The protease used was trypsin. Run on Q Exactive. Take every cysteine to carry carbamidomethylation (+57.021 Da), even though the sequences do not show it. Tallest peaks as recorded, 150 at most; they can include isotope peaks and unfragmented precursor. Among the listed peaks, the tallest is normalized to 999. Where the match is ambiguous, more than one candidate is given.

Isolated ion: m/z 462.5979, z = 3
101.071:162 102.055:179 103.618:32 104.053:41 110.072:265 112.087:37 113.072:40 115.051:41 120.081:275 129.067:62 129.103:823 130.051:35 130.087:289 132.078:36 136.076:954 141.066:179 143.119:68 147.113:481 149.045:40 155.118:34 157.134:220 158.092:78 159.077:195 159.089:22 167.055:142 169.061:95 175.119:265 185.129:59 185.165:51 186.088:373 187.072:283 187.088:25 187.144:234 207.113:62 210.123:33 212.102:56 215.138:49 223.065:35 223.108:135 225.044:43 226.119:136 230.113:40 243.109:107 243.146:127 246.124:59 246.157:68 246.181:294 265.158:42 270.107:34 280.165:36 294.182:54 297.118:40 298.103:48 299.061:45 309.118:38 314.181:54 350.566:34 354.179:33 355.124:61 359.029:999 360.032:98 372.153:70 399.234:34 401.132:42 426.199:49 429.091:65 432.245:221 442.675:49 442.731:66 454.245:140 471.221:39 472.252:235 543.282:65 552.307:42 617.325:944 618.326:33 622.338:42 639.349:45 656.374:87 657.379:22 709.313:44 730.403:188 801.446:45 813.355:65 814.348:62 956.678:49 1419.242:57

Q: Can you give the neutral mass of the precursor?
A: 1384.772 Da, found by subtracting 1.00728 from the m/z and multiplying the difference by 3.

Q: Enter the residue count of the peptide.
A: Residues: 13.

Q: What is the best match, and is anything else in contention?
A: {"NKQTLAIGQGEVK": 0.99}

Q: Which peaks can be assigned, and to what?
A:
| m/z | ion |
|---|---|
| 101.071 | Imm-Q |
| 102.055 | Imm-E |
| 113.072 | b2-H2O++ |
| 129.103 | y1-H2O |
| 130.087 | y1-NH3 |
| 147.113 | y1 |
| 226.119 | b2-NH3 |
| 243.109 | int GQG |
| 243.146 | b2 |
| 246.181 | y2 |
| 354.179 | b3-NH3 |
| 372.153 | int GQGE |
| 432.245 | y4 |
| 454.245 | b4-H2O |
| 472.252 | b4 |
| 543.282 | y5-NH3 |
| 617.325 | y6 |
| 618.326 | y6 13C |
| 639.349 | b6-NH3 |
| 656.374 | b6 |
| 657.379 | b6 13C |
| 730.403 | y7 |
| 801.446 | y8 |

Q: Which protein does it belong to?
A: Bifunctional purine biosynthesis protein PurH (purH, A0A0B7GX43, Treponema phagedenis), residues 421 to 433.

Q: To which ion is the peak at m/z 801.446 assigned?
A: m/z 801.446 corresponds to y8, i.e. the last 8 residues (AIGQGEVK), charge 1+.

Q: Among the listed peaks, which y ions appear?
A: y1, y2, y4, y6, y7 and y8.